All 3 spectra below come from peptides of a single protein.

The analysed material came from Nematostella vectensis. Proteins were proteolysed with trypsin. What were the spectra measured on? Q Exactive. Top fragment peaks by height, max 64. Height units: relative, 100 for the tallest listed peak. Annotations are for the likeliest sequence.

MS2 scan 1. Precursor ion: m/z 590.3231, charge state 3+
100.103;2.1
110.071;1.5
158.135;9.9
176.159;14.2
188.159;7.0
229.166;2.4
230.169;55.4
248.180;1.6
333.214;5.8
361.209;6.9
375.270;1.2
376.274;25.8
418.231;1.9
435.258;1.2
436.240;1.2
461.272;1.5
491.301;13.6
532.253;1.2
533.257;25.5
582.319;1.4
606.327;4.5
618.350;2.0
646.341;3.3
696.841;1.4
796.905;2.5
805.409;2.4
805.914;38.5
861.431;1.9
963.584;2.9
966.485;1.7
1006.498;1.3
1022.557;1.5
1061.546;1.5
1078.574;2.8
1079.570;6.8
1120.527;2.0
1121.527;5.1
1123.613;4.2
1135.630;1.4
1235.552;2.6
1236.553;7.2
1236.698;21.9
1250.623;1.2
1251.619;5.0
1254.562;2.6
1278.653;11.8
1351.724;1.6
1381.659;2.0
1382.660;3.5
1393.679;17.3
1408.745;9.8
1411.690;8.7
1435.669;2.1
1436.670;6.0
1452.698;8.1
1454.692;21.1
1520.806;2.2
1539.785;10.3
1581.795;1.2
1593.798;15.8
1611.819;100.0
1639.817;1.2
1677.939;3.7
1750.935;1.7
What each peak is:
376.274 → y1 +K(tmt)
491.301 → y2 +D
606.327 → y3 +D
963.584 → y4 +K(tmt)
1123.613 → y5 +C(cam)
1236.698 → y6 +L
1351.724 → y7 +D
1408.745 → y8 +G
361.209 → b1 +(tmt)-M
418.231 → b2 +G
533.257 → b3 +D
646.341 → b4 +L
582.319 → b6²⁺ +C(cam)K(tmt)
1278.653 → b7 +D
1393.679 → b8 +D
333.214 → a1
618.350 → a4
230.169 → whole tag
Ranking:
1) (tmt)-MGDLC(cam)K(tmt)DDK(tmt): almost certain

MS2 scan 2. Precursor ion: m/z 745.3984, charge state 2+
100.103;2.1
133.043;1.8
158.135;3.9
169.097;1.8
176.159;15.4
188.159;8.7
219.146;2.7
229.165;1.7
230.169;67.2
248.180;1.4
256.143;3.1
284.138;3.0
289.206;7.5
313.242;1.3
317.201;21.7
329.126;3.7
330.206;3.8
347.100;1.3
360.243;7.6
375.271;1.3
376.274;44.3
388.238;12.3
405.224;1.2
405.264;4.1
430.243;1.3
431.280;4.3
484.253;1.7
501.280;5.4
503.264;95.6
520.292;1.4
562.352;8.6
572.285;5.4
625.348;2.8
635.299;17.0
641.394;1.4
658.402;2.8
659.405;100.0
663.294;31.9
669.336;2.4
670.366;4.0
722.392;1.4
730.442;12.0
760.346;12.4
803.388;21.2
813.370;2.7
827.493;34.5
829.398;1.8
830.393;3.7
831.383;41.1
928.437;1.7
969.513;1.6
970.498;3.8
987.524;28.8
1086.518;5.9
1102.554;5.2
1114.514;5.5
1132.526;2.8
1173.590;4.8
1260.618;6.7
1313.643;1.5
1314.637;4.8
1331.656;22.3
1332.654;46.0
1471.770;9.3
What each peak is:
376.274 → y1 +K(tmt)
562.352 → y2 +W
659.405 → y3 +P
730.442 → y4 +A
827.493 → y5 +P
987.524 → y6 +C(cam)
1102.554 → y7 +D
1173.590 → y8 +A
317.201 → b1 +(tmt)-S
388.238 → b2 +A
503.264 → b3 +D
663.294 → b4 +C(cam)
760.346 → b5 +P
831.383 → b6 +A
928.437 → b7 +P
1114.514 → b8 +W
641.394 → y3-H2O
970.498 → y6-NH3
813.370 → b6-H2O
289.206 → a1
360.243 → a2
635.299 → a4
803.388 → a6
1086.518 → a8
169.097 → int(PA)
256.143 → int(PW-CO)
284.138 → int(PW)
329.126 → int(C(cam)PA)
347.100 → int(ADC(cam))
133.043 → C(cam) immonium
230.169 → whole tag
Ranking:
1) (tmt)-SADC(cam)PAPWK(tmt): almost certain

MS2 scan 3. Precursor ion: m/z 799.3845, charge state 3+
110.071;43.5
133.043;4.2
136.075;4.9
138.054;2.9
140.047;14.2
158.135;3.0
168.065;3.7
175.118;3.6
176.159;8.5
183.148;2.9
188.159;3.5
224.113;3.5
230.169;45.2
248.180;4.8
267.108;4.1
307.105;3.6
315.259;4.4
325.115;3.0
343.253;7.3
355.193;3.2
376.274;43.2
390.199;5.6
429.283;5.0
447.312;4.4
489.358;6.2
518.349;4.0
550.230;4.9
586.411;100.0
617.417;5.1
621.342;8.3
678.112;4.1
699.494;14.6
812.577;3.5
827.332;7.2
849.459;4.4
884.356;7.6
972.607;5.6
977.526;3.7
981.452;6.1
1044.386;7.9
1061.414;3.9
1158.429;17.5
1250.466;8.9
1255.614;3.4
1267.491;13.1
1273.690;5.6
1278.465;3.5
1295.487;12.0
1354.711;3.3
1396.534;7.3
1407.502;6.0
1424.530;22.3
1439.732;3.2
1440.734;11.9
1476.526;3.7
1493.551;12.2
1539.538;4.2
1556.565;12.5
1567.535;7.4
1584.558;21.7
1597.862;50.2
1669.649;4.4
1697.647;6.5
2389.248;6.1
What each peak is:
376.274 → y1 +K(tmt)
489.358 → y2 +I
586.411 → y3 +P
699.494 → y4 +I
812.577 → y5 +L
972.607 → y6 +C(cam)
390.199 → b1 +(tmt)-C(cam)
550.230 → b2 +C(cam)
827.332 → b4 +YN
884.356 → b5 +G
1044.386 → b6 +C(cam)
1158.429 → b7 +N
1295.487 → b8 +H
1424.530 → b9 +E
1584.558 → b10 +C(cam)
1697.647 → b11 +L
1278.465 → b8-NH3
1407.502 → b9-NH3
1567.535 → b10-NH3
1267.491 → a8
1396.534 → a9
1556.565 → a10
1669.649 → a11
267.108 → int(HE)
110.071 → H immonium
133.043 → C(cam) immonium
136.075 → Y immonium
230.169 → whole tag
Ranking:
1) (tmt)-C(cam)C(cam)YNGC(cam)NHEC(cam)LIPIK(tmt): almost certain

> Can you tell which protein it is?
WAP domain-containing protein (NEMVEDRAFT_v1g113727, A7SCV5).

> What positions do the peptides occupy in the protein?
CCYNGCNHECLIPIK (93-107), SADCPAPWK (166-174), MGDLCKDDK (297-305).

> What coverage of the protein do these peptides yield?
The covered part amounts to 33 of 326 residues (10%).